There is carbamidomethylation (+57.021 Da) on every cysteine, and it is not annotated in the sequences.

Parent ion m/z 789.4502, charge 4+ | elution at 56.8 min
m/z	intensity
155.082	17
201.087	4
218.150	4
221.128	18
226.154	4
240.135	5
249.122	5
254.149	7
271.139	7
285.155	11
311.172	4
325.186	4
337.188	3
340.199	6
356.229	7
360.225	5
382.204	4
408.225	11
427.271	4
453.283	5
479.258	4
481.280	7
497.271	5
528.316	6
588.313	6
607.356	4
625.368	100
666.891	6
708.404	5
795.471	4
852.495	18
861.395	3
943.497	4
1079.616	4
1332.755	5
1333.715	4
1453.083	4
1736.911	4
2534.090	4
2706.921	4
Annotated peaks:
m/z 218.150: y2
m/z 360.225: y4
m/z 528.316: y6
m/z 625.368: y7
m/z 795.471: y9
m/z 852.495: y10
m/z 1079.616: y13
m/z 1332.755: y16
m/z 666.891: y16++
m/z 271.139: b3
m/z 588.313: b6
m/z 943.497: b11
m/z 155.082: int PG
m/z 240.135: int PAA
m/z 254.149: int GVP
m/z 285.155: int GLGG
m/z 311.172: int GVPG
m/z 325.186: int GGIP
m/z 337.188: int PPAA
m/z 408.225: int PPAAA
m/z 479.258: int PPAAAA
m/z 481.280: int PGVGGL
Proposed peptide: AAQFGLVGAAGLGGLGVGGLGVPGVGGLGGIPPAAAAK
Estimated confidence: 0.90
Alternative assignments: none close
Formula: C143H236N40O40 | Calculated mass: 3153.7663 Da | Precursor mass error: +1.7 ppm | Matched intensity: 72% | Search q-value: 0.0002 | From protein: Elastin (ELN, P15502) | Residues: 698-735 | Organism: Homo sapiens | Residues whose order the peaks leave open: A1-Q3, F4-L6, V7-G11, L12-V22, P23-V25, G26-L28, G30-I31, P33-A34, A37-K38

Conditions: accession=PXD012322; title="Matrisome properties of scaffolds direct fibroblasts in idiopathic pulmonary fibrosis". The sample analysed here came from Homo sapiens. Recorded for this sample: clinical group: healthy. Protein digestion was performed with trypsin. Instrument: Q Exactive; fragmentation: HCD.